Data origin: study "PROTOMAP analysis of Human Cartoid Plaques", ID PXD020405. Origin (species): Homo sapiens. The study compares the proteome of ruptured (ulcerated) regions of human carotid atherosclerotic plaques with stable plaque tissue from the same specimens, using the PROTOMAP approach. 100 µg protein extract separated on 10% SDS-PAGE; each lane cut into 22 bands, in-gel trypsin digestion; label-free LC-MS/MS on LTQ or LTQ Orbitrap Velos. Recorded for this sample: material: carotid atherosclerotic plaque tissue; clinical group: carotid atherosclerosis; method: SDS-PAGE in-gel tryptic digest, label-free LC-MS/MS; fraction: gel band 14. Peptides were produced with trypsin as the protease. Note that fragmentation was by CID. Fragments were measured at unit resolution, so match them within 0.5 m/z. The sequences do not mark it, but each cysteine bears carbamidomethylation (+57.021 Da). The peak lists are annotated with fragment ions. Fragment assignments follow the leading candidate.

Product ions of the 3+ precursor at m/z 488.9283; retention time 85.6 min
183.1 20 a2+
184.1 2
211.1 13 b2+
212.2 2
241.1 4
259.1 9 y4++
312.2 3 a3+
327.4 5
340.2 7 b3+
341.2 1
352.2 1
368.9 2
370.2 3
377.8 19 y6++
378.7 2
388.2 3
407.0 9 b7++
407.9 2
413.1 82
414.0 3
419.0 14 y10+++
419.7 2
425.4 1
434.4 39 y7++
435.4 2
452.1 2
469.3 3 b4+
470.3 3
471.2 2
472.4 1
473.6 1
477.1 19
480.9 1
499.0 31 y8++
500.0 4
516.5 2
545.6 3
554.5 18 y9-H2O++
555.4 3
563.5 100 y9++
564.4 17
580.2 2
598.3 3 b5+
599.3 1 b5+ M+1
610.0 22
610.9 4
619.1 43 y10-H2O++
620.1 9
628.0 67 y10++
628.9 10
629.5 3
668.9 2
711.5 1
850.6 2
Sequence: [Gln->pyro-Glu]-QVEEELTHLQKK
Confidence: high
Modifications: cyclisation to pyroglutamate on the N-terminus
Formula: C64H105N17O22
Theoretical neutral mass: 1463.7620 Da
Mass error: +0.7 ppm
Share of listed intensity explained: 64%
Cleavages seen: 7 of 11
Species: Homo sapiens
Precursor neutral mass: 1463.763 Da